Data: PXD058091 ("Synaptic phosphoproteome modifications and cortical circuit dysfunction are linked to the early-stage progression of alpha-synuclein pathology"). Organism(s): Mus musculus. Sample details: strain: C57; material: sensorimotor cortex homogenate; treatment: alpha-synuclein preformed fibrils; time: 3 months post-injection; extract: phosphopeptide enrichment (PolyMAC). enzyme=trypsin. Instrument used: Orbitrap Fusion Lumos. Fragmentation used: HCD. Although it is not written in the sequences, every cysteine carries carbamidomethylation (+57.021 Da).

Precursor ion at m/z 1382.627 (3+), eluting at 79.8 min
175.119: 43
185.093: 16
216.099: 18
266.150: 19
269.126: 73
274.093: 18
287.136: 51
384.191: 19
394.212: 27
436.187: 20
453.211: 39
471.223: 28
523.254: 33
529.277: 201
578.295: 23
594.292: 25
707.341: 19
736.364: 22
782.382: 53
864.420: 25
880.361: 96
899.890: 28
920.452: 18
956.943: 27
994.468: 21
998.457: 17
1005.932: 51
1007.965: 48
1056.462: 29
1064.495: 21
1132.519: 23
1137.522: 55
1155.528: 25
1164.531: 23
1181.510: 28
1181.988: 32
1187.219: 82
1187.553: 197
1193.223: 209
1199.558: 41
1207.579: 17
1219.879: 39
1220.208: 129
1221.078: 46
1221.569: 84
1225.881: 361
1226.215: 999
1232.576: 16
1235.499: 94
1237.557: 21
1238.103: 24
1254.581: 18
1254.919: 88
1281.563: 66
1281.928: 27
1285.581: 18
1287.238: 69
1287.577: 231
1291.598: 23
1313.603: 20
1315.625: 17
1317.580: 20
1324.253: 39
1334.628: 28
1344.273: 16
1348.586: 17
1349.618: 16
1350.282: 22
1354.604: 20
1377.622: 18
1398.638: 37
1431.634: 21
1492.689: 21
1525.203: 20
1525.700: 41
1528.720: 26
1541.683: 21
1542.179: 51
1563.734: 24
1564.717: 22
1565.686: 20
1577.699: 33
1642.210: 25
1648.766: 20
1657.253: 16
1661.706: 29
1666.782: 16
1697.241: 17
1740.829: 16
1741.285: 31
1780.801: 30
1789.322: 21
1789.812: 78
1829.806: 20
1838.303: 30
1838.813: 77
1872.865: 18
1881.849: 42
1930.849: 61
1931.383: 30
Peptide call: ASQPSPPAQEAGYSTLAQSYTPDHPSELPEEPSS[Phospho]PQER
Confidence: 80%
Other candidates: ASQPSPPAQEAGYSTLAQSYTPDHPSELPEEPS[Phospho]SPQER, probability 20%
Protein match: Microtubule-associated protein 2 (Map2, P20357)
Position in protein: 622-659
Observed mass: 4144.859 Da
Explained peaks, assuming the first:
| m/z | ion |
|---|---|
| 175.119 | y_1 |
| 266.150 | int(PPA) |
| 269.126 | b_3-H2O |
| 287.136 | b_3 |
| 384.191 | b_4 |
| 394.212 | int(PPAQ) |
| 453.211 | b_5-H2O |
| 471.223 | b_5 |
| 523.254 | int(PPAQE) |
| 529.277 | y_4 |
| 578.295 | int(PSPPAQ) |
| 594.292 | int(PPAQEA) |
| 736.364 | b_8 |
| 782.382 | y_7-H3PO4 |
| 864.420 | b_9 |
| 880.361 | y_7 |
| 899.890 | y_15 2+ |
| 956.943 | y_17-H3PO4 2+ |
| 1005.932 | y_17 2+ |
| 1056.462 | y_18 2+ |
| 1064.495 | b_11 |
| 1132.519 | y_20-H3PO4 2+ |
| 1137.522 | y_10-H3PO4 |
| 1181.510 | y_20 2+ |
| 1235.499 | y_10 |
| 1287.238 | y_35 3+ |
| 1287.577 | y_35 3+ iso1 |
| 1291.598 | b_25 2+ |
| 1348.586 | y_11 |
| 1354.604 | b_14-NH3 |
| 1431.634 | y_25 2+ |
| 1492.689 | y_27-H3PO4 2+ |
| 1541.683 | y_27 2+ |
| 1542.179 | y_27 2+ iso1 |
| 1563.734 | y_14-H3PO4 |
| 1661.706 | y_14 |
| 1697.241 | y_30-NH3 2+ |
| 1740.829 | y_32-H3PO4 2+ |
| 1741.285 | y_31 2+ |
| 1780.801 | y_32-H2O 2+ |
| 1789.322 | y_33-H3PO4 2+ |
| 1789.812 | y_32 2+ |
| 1829.806 | y_33-NH3 2+ |
| 1838.303 | y_33 2+ |
| 1838.813 | y_33 2+ iso1 |
| 1872.865 | b_36-H3PO4 2+ |
| 1881.849 | y_34 2+ |